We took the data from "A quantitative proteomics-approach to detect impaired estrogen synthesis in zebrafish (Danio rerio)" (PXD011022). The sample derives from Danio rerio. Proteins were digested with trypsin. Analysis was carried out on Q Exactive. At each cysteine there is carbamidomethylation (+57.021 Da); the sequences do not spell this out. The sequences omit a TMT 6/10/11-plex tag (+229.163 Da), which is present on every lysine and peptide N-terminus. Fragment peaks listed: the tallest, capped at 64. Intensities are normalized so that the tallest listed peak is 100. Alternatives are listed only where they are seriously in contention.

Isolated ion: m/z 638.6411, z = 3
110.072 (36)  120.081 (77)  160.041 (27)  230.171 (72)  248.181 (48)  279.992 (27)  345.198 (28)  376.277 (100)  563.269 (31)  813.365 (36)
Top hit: DMSYSMGFNEFK (prob. 90%)
PTMs: only the fixed ones
Error: -4.7 ppm
Matched intensity: 71%
Backbone bonds with an ion: 4 of 11
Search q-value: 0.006
Source protein: Sorcin (sri, F1R4I7)
Peak annotations:
120.08  imm F
230.17  cleaved tag
345.20  b1
376.28  y1
563.27  b3
813.37  b5